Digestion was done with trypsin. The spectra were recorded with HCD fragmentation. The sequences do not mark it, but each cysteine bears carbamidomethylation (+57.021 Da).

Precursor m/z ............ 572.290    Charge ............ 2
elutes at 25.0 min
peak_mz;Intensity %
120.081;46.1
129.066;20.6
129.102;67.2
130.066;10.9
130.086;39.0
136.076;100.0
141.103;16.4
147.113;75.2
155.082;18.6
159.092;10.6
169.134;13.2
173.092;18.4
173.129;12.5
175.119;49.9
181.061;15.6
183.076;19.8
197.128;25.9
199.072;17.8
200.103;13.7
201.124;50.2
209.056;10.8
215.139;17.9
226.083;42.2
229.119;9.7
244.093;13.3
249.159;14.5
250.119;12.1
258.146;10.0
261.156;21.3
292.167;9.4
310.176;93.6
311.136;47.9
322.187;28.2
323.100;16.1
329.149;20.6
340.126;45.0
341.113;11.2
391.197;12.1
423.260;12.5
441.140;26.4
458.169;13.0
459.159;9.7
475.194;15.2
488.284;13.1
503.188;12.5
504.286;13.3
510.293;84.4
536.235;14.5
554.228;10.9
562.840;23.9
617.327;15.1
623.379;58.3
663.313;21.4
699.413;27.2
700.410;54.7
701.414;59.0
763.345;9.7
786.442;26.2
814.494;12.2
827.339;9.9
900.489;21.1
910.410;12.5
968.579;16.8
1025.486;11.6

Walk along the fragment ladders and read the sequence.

A neutral mass of 1142.565 Da follows from the precursor at m/z 572.290 with charge 2+.

y ladder, read from the C-terminal end, beginning with water plus a proton (19.018):
y1 147.113: +128.095 = K
y2 310.176: +163.063 = Y
y3 423.260: +113.084 = L/I
y4 510.293: +87.033 = S
y5 623.379: +113.086 = L/I
y6 786.442: +163.063 = Y
y7 900.489: +114.047 = N
Delta mass, final y ion to intact peptide (MH+): 243.08 = a gap that fits D + Q, or E + N, or G + W (order open)

So far the sequence reads [gap 243.08]NYLSLYK, with masses in place of the unread parts. Leu and Ile weigh the same, so both are written L.

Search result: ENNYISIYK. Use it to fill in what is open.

243.08: EN, 243.086 by calculation
Whole peptide: calculated 1142.561 Da, measured 1142.565.

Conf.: almost certain
Peak labels: 136.076 imm(Y) | 310.176 y(2) | 510.293 y(4) | 147.113 y(1) | 129.102 y(1)-H2O | 623.379 y(5) | 340.126 b(3)-H2O | 226.083 b(2)-H2O | 130.086 y(1)-NH3 | 786.442 y(6) | 900.489 y(7) | 244.093 b(2) | 423.260 y(3) | 503.188 b(4)-H2O | 391.197 int(NYI) | 341.113 b(3)-NH3 | 292.167 y(2)-H2O